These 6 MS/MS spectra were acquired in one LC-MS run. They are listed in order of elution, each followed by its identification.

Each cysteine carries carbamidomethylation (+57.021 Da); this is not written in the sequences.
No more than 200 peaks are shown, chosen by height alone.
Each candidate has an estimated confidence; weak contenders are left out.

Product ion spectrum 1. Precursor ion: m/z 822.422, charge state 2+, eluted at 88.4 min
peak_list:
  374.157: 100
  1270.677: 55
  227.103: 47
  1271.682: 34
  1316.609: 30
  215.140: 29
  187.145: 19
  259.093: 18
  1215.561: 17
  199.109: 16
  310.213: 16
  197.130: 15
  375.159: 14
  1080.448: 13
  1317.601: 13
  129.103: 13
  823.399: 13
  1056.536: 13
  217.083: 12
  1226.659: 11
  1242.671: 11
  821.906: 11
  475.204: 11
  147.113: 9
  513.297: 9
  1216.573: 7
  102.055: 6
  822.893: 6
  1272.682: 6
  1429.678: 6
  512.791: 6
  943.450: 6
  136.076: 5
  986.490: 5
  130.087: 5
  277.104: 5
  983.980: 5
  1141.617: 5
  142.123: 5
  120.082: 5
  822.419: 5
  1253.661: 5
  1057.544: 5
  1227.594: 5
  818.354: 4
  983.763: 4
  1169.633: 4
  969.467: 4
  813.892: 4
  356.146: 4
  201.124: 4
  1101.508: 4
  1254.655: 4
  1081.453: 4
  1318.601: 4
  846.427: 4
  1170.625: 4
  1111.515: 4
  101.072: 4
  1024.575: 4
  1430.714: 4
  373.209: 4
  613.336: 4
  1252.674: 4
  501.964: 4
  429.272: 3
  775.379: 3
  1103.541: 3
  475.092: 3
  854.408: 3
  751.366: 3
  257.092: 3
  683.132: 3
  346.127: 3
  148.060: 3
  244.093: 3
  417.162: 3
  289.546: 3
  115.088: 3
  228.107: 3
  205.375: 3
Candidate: ITITNDQNRLTPEE
Match probability: 99%
Protein match: Endoplasmic reticulum chaperone BiP (HSPA5, P11021); Organism: Homo sapiens
Peak annotations:
- y(1), 148.060
- y(2), 277.104
- y(3), 374.157
- y(4), 475.204
- y(8), 986.490
- y(9), 1101.508
- y(10), 1215.561
- y(11), 1316.609
- y(12), 1429.678
- b(2), 215.140
- b(4), 429.272
- b(9), 1056.536
- b(10), 1169.633
- b(11), 1270.677
- y(2)-H2O, 259.093
- y(3)-H2O, 356.146
- y(8)-NH3, 969.467
- b(2)-H2O, 197.130
- b(3)-H2O, 310.213
- b(11)-H2O, 1252.674
- b(11)-NH3, 1253.661
- a(2), 187.145
- precursor-NH3^2, 813.892
- precursor^2, 822.419
- TP internal, 199.109
- PE internal, 227.103
- DQ internal, 244.093
- immonium Q, 101.072
- immonium E, 102.055
- PE internal iso1, 228.107
- y(3) iso1, 375.159
- b(9) iso1, 1057.544
- y(10) iso1, 1216.573
- b(11)-NH3 iso1, 1254.655
- b(11) iso1, 1271.682
- b(11) iso2, 1272.682

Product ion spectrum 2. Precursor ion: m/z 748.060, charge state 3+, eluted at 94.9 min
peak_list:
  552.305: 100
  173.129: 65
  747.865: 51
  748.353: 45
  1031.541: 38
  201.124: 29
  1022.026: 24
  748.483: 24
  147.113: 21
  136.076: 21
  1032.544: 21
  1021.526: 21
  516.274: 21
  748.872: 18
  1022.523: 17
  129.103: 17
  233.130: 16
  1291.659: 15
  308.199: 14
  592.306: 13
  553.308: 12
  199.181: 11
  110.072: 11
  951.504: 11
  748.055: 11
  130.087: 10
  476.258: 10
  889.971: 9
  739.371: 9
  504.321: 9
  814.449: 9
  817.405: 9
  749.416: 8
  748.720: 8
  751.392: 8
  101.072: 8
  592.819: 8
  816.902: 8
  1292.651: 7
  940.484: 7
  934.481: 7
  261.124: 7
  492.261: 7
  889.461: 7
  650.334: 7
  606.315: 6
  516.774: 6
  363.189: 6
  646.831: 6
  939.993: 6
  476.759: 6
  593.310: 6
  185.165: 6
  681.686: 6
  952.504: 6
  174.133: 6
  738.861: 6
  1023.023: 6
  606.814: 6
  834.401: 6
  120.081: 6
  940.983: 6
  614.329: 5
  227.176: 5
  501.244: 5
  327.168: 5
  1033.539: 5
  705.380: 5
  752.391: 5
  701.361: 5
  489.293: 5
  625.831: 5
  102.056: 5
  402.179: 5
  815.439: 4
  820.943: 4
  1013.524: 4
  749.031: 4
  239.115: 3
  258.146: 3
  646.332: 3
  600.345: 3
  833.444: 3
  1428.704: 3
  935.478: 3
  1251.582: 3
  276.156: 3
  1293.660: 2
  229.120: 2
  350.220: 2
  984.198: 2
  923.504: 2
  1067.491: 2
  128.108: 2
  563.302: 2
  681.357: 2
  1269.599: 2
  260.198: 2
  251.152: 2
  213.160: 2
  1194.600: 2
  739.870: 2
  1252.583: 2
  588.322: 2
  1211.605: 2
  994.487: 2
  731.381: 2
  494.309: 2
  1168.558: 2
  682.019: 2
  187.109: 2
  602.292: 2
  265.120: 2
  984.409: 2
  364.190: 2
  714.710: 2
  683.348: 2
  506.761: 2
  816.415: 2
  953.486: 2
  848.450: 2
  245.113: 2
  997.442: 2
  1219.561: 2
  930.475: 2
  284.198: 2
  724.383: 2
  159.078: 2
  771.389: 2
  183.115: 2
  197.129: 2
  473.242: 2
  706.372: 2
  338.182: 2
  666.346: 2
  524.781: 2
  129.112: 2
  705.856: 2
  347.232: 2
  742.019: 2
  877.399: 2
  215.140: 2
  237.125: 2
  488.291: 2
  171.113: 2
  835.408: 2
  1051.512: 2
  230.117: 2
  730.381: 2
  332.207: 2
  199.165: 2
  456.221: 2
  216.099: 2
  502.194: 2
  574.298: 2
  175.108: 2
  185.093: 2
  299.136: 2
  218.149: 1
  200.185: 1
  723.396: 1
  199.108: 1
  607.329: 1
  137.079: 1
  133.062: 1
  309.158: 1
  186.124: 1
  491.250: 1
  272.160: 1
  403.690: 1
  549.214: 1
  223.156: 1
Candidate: TVYTHVLHPYPTQITQSEK
Match probability: 99%
Protein match: Dolichyl-diphosphooligosaccharide--protein glycosyltransferase subunit 1 (RPN1, P04843); Organism: Homo sapiens
Peak annotations:
- y(1), 147.113
- y(2), 276.156
- y(3), 363.189
- y(4), 491.250
- y(6), 705.380
- y(7), 833.444
- y(8), 934.481
- y(9), 1031.541
- y(9)^2, 516.274
- y(10), 1194.600
- y(11), 1291.659
- y(11)^2, 646.332
- y(12), 1428.704
- y(14)^2, 820.943
- y(15)^2, 889.461
- y(16)^2, 939.993
- y(17)^2, 1021.526
- b(2), 201.124
- b(5), 602.292
- b(6), 701.361
- b(7), 814.449
- b(8), 951.504
- b(8)^2, 476.258
- b(9)^2, 524.781
- b(10), 1211.605
- b(10)^2, 606.315
- y(1)-H2O, 129.103
- y(1)-NH3, 130.087
- y(2)-H2O, 258.146
- y(4)-H2O, 473.242
- y(4)-H2O^2, 237.125
- y(7)-H2O, 815.439
- y(7)-NH3, 816.415
- y(9)-H2O, 1013.524
- y(12)-H2O^2, 705.856
- b(2)-H2O, 183.115
- b(6)-H2O, 683.348
- a(2), 173.129
- a(5), 574.298
- precursor^3, 748.055
- PT-CO internal, 171.113
- VL-CO internal, 185.165
- IT-H2O internal, 197.129
- PT internal, 199.108
- VL internal, 213.160
- IT internal, 215.140
- QS internal, 216.099
- LH-CO internal, 223.156
- PY-CO internal, 233.130
- TH internal, 239.115
- LH internal, 251.152
- PY internal, 261.124
- YT internal, 265.120
- PTQ-H2O internal, 309.158
- PTQ internal, 327.168
- THV internal, 338.182
- HVL internal, 350.220
- VYT internal, 364.190
- YTH internal, 402.179
- VYTH internal, 501.244
- immonium Q, 101.072
- immonium E, 102.056
- immonium H, 110.072
- immonium Y, 136.076
- immonium Y iso1, 137.079
- a(2) iso1, 174.133
- b(8)^2 iso1, 476.759
- y(9)^2 iso1, 516.774
- b(10)^2 iso1, 606.814
- y(8) iso1, 935.478
- b(8) iso1, 952.504
- y(17)^2 iso1, 1022.026
- y(17)^2 iso2, 1022.523
- y(17)^2 iso3, 1023.023
- y(9) iso1, 1032.544
- y(9) iso2, 1033.539

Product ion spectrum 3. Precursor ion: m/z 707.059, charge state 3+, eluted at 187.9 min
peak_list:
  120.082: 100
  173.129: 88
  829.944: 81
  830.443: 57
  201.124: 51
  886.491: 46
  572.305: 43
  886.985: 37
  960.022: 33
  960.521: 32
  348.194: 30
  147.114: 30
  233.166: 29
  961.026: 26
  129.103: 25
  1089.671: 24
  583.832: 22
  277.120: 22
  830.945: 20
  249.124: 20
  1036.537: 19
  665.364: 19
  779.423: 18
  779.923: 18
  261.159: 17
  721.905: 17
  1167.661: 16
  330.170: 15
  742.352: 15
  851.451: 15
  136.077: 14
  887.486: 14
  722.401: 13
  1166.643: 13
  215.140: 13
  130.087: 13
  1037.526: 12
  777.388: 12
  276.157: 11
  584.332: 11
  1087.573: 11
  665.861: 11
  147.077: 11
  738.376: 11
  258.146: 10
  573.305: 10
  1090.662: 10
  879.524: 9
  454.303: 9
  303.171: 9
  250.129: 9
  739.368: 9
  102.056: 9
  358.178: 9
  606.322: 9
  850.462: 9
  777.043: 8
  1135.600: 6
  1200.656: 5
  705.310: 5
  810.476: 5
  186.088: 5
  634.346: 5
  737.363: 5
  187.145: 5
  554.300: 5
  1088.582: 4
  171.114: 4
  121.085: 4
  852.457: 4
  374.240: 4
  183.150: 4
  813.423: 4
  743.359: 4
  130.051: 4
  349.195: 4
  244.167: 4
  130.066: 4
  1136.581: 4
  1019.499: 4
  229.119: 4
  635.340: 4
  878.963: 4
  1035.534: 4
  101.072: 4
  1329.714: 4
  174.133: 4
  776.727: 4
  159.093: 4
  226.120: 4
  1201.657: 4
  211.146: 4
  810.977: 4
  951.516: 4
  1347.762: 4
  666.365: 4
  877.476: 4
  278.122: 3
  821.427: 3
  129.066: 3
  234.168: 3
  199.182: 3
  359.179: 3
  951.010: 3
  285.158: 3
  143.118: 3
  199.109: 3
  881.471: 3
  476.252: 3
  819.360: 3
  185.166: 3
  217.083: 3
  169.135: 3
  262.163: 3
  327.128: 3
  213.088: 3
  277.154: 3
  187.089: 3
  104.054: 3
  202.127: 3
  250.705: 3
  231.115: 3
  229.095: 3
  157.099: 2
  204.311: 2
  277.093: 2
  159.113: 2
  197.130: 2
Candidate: SLFLTDLYPERVIPGAAEK
Match probability: 99%
Protein match: Septin-2 (SEPTIN2, Q15019); Organism: Homo sapiens
Peak annotations:
- y(1), 147.114
- y(2), 276.157
- y(6), 572.305
- y(11)^2, 583.832
- y(12), 1329.714
- y(12)^2, 665.364
- y(13)^2, 721.905
- y(14)^2, 779.423
- y(15)^2, 829.944
- y(16)^2, 886.491
- y(17)^2, 960.022
- b(2), 201.124
- b(3), 348.194
- y(1)-H2O, 129.103
- y(1)-NH3, 130.087
- y(2)-H2O, 258.146
- y(3)-NH3, 330.170
- y(6)-H2O, 554.300
- y(15)-NH3^2, 821.427
- y(16)-H2O^2, 877.476
- y(17)-H2O^2, 951.010
- a(2), 173.129
- GA-CO internal, 101.072
- GA internal, 129.066
- IP-CO internal, 183.150
- LT-CO internal, 187.145
- LT-H2O internal, 197.130
- IP internal, 211.146
- LT internal, 215.140
- TD internal, 217.083
- PGA internal, 226.120
- DL internal, 229.119
- LF-CO internal, 233.166
- LF internal, 261.159
- LY internal, 277.154
- immonium E, 102.056
- immonium F, 120.082
- immonium Y, 136.077
- immonium F iso1, 121.085
- a(2) iso1, 174.133
- b(2) iso1, 202.127
- LF-CO internal iso1, 234.168
- LF internal iso1, 262.163
- b(3) iso1, 349.195
- y(6) iso1, 573.305
- y(11)^2 iso1, 584.332
- y(12)^2 iso1, 665.861
- y(12)^2 iso2, 666.365
- y(13)^2 iso1, 722.401
- y(14)^2 iso1, 779.923
- y(15)^2 iso1, 830.443
- y(15)^2 iso2, 830.945
- y(16)^2 iso1, 886.985
- y(16)^2 iso2, 887.486
- y(17)-H2O^2 iso1, 951.516
- y(17)^2 iso1, 960.521
- y(17)^2 iso2, 961.026

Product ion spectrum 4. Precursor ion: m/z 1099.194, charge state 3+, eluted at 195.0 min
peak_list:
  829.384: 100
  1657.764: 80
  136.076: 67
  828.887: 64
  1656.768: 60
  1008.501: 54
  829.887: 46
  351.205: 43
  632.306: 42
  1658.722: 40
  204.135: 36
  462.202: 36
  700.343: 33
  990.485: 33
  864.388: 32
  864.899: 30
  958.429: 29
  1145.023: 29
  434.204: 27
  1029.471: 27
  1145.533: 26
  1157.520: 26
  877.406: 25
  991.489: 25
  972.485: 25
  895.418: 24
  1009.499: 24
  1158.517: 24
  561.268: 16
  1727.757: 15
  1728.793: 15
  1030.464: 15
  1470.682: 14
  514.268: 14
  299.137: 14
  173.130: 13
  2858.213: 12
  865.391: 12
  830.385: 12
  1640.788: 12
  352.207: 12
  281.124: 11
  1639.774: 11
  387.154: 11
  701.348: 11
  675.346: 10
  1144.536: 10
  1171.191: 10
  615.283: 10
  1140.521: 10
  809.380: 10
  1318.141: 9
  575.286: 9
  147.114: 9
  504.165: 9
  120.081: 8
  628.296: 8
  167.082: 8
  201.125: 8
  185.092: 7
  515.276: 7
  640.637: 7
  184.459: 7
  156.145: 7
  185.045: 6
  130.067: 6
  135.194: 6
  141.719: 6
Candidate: SLSTGQTGYIPSNYVAPSDSIQAEEWYFGK
Match probability: 90%
Protein match: Proto-oncogene tyrosine-protein kinase Src (SRC, P12931); Organism: Homo sapiens
Peak annotations:
- y(1), 147.114
- y(2), 204.135
- y(3), 351.205
- y(4), 514.268
- y(5), 700.343
- y(6), 829.384
- y(7), 958.429
- y(8), 1029.471
- y(9), 1157.520
- y(14), 1656.768
- y(14)^2, 828.887
- y(15), 1727.757
- y(15)^2, 864.388
- y(20)^2, 1144.536
- b(2), 201.125
- b(7), 675.346
- b(9), 895.418
- b(10), 1008.501
- b(16), 1639.774
- y(9)-NH3, 1140.521
- b(9)-H2O, 877.406
- b(10)-H2O, 990.485
- a(2), 173.130
- PS-H2O internal, 167.082
- PS internal, 185.092
- PSN-H2O internal, 281.124
- PSN internal, 299.137
- PSDS internal, 387.154
- PSNY internal, 462.202
- PSNYV internal, 561.268
- PSDSIQ internal, 628.296
- PSNYVA internal, 632.306
- immonium F, 120.081
- immonium Y, 136.076
- y(3) iso1, 352.207
- y(4) iso1, 515.276
- y(5) iso1, 701.348
- y(6) iso1, 830.385
- b(10)-H2O iso1, 991.489
- b(10) iso1, 1009.499
- y(9) iso1, 1158.517
- b(16) iso1, 1640.788
- y(14) iso1, 1657.764

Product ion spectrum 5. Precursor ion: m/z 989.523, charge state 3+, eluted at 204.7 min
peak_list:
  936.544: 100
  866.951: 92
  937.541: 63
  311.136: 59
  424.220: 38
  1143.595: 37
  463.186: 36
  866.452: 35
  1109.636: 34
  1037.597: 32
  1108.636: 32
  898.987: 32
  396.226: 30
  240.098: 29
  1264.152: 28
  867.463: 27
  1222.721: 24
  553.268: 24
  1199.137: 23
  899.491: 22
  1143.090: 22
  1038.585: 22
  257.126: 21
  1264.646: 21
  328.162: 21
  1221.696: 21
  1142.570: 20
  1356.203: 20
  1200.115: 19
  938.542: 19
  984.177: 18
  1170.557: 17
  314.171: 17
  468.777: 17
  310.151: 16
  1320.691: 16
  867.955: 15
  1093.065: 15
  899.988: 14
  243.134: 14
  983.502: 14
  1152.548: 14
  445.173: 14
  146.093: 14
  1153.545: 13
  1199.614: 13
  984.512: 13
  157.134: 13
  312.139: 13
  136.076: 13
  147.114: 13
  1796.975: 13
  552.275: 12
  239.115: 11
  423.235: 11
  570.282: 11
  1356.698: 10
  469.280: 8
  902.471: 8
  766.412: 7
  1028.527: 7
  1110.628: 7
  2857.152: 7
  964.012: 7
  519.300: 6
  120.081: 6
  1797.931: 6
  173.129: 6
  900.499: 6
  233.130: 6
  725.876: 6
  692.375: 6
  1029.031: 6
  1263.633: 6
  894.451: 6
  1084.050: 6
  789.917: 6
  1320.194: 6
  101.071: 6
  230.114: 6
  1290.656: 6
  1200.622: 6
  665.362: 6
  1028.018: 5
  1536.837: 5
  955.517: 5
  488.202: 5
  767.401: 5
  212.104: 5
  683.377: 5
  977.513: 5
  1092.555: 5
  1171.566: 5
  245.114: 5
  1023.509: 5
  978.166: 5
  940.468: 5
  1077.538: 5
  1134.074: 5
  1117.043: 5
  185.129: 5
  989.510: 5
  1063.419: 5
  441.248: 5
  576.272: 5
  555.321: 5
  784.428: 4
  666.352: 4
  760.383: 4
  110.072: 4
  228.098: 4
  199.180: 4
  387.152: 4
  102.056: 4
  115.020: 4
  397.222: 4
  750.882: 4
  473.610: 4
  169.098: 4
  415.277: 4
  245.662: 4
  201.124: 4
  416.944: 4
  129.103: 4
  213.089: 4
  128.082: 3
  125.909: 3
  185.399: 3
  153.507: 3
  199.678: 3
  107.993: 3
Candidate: QQAIELTQEEPYSDIIATPGPRFHII
Match probability: 99%
Protein match: Double-strand-break repair protein rad21 homolog (RAD21, O60216); Organism: Homo sapiens
Peak annotations:
- y(8), 936.544
- y(8)^2, 468.777
- y(9), 1037.597
- y(9)^2, 519.300
- y(10), 1108.636
- y(11), 1221.696
- y(14), 1536.837
- y(16), 1796.975
- y(16)^2, 898.987
- y(18)^2, 1028.018
- y(20)^2, 1142.570
- y(21)^2, 1199.137
- y(22)^2, 1263.633
- y(23)^2, 1320.194
- b(2), 257.126
- b(3), 328.162
- b(4), 441.248
- b(5), 570.282
- b(6), 683.377
- b(7), 784.428
- b(10), 1170.557
- y(20)-NH3^2, 1134.074
- b(2)-H2O, 239.115
- b(2)-NH3, 240.098
- b(3)-H2O, 310.151
- b(3)-NH3, 311.136
- b(4)-H2O, 423.235
- b(4)-NH3, 424.220
- b(5)-H2O, 552.275
- b(5)-NH3, 553.268
- b(6)-H2O, 665.362
- b(6)-NH3, 666.352
- b(7)-H2O, 766.412
- b(7)-NH3, 767.401
- b(8)-H2O, 894.451
- b(9)-H2O, 1023.509
- b(10)-H2O, 1152.548
- a(1), 101.071
- precursor-H2O^3, 983.502
- precursor^3, 989.510
- AI-CO internal, 157.134
- AI internal, 185.129
- TQ-H2O internal, 212.104
- TQ internal, 230.114
- IE internal, 243.134
- AIE internal, 314.171
- QEE internal, 387.152
- PYSD internal, 463.186
- TQEE internal, 488.202
- PYSDI internal, 576.272
- immonium E, 102.056
- immonium H, 110.072
- immonium F, 120.081
- immonium Y, 136.076
- b(3)-NH3 iso1, 312.139
- y(8)^2 iso1, 469.280
- y(16)^2 iso1, 899.491
- y(16)^2 iso2, 899.988
- y(8) iso1, 937.541
- y(8) iso2, 938.542
- y(18)^2 iso1, 1028.527
- y(18)^2 iso2, 1029.031
- y(10) iso1, 1109.636
- b(10)-H2O iso1, 1153.545
- b(10) iso1, 1171.566
- y(23)^2 iso1, 1320.691

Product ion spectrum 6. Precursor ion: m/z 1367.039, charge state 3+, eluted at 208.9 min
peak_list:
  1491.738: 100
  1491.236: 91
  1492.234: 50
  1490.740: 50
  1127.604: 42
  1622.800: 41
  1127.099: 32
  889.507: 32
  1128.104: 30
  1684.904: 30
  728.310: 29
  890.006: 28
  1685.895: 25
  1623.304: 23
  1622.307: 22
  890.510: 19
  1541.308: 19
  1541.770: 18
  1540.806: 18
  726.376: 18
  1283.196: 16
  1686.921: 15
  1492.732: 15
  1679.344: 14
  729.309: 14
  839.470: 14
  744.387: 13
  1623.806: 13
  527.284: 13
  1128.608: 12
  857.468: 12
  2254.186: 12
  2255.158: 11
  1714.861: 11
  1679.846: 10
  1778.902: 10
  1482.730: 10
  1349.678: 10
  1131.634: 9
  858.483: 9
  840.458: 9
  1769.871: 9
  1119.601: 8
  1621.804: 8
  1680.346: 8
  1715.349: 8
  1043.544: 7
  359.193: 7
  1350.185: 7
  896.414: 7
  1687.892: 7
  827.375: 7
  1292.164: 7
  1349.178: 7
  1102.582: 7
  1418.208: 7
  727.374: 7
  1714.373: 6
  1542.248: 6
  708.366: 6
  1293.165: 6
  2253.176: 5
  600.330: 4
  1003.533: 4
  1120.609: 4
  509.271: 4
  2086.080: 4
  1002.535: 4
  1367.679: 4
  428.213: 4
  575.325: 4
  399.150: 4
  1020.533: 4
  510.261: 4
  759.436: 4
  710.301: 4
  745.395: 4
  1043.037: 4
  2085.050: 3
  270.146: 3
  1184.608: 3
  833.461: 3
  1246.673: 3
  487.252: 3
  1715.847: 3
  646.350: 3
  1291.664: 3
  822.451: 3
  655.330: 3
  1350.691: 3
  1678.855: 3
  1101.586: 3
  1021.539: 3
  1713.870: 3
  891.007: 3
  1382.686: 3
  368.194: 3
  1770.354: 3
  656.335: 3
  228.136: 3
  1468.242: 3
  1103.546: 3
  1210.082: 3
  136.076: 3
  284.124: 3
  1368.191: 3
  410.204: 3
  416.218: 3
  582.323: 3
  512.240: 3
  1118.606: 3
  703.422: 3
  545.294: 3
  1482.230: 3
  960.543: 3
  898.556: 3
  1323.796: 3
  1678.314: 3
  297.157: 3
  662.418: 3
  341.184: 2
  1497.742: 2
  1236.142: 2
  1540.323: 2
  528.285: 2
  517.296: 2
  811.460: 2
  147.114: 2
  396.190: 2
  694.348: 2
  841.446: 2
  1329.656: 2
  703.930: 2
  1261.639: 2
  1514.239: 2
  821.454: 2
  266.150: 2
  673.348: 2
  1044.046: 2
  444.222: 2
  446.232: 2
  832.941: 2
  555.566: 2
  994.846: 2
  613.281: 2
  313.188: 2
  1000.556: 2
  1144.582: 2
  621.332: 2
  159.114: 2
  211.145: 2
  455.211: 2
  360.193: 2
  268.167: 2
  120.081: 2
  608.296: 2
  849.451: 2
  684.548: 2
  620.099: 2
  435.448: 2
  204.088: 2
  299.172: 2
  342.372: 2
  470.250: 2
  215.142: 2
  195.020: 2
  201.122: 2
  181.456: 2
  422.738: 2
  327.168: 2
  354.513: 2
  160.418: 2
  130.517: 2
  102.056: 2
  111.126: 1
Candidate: GSITSVQAIYVPADDLTDPAPATTFAHLDATTVLSRAIAE
Match probability: 90%
Protein match: ATP synthase F(1) complex subunit beta, mitochondrial (ATP5F1B, P06576); Organism: Homo sapiens
Peak annotations:
- y(6), 646.350
- y(7), 759.436
- y(11), 1131.634
- y(12), 1246.673
- y(20)^2, 1043.037
- y(22), 2253.176
- y(22)^2, 1127.099
- y(23)^2, 1184.608
- y(25)^2, 1291.664
- y(26)^2, 1349.178
- y(29)^2, 1490.740
- y(31)^2, 1621.804
- y(33)^2, 1713.870
- b(4), 359.193
- b(5), 446.232
- b(6), 545.294
- b(7), 673.348
- b(8), 744.387
- b(9), 857.468
- b(10), 1020.533
- b(11), 1119.601
- y(16)-NH3^2, 849.451
- y(29)-NH3^2, 1482.230
- b(4)-H2O, 341.184
- b(5)-H2O, 428.213
- b(6)-H2O, 527.284
- b(7)-H2O, 655.330
- b(8)-H2O, 726.376
- b(9)-H2O, 839.470
- b(9)-NH3, 840.458
- b(10)-H2O, 1002.535
- b(11)-H2O, 1101.586
- b(11)-NH3, 1102.582
- b(28)-H2O^2, 1418.208
- a(6), 517.296
- PAP internal, 266.150
- VPA internal, 268.167
- PAT internal, 270.146
- PAD internal, 284.124
- VQA internal, 299.172
- QAI internal, 313.188
- YVP internal, 360.193
- PADD internal, 399.150
- PADDLT internal, 613.281
- immonium E, 102.056
- immonium F, 120.081
- immonium Y, 136.076
- b(6)-H2O iso1, 528.285
- b(8)-H2O iso1, 727.374
- b(8) iso1, 745.395
- b(10)-H2O iso1, 1003.533
- b(10) iso1, 1021.539
- y(20)^2 iso1, 1043.544
- y(20)^2 iso2, 1044.046
- b(11) iso1, 1120.609
- y(22)^2 iso1, 1127.604
- y(22)^2 iso2, 1128.104
- y(22)^2 iso3, 1128.608
- y(25)^2 iso1, 1292.164
- y(26)^2 iso1, 1349.678
- y(26)^2 iso2, 1350.185
- y(26)^2 iso3, 1350.691
- y(29)^2 iso1, 1491.236
- y(29)^2 iso2, 1491.738
- y(29)^2 iso3, 1492.234
- y(31)^2 iso1, 1622.307
- y(31)^2 iso2, 1622.800
- y(31)^2 iso3, 1623.304
- y(33)^2 iso1, 1714.373
- y(33)^2 iso2, 1714.861
- y(33)^2 iso3, 1715.349
- y(22) iso1, 2254.186

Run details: The sample was prepared from Homo sapiens. Recorded for this sample: method: Q Exactive, LC-MS/MS. Fragmentation mode: HCD.